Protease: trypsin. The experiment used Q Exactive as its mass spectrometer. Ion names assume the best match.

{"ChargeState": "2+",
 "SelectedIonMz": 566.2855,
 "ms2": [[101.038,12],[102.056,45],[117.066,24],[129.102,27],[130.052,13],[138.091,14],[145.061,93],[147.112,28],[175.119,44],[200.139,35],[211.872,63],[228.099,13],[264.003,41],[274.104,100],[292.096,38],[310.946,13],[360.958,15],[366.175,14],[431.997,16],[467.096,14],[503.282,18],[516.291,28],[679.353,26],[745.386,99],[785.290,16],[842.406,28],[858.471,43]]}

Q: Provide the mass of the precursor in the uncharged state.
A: Using (m/z − 1.00728) × 2, the mass is 1130.556 Da.

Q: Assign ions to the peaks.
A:
  147.112 y1 +K
  503.282 y4 +NEL
  745.386 y6 +NQ
  858.471 y7 +I
  145.061 b2 +SG
  274.104 b3 +E
  129.102 y1-H2O
  117.066 a2
  102.056 immonium E

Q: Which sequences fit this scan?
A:
* SGEINQNELK (confident)

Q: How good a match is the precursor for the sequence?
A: The calculated value is m/z 566.2857, and the resulting error is -0.3 ppm.

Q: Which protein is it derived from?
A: UPF0053 protein YrkA (yrkA, P54428), residues 194 to 203.

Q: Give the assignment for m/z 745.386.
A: At m/z 745.386 the ion is y6, which denotes the last 6 residues (NQNELK), charge 1+.

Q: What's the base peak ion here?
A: The ion at m/z 274.104 is b3, corresponding to the first 3 residues (SGE), charge 1+.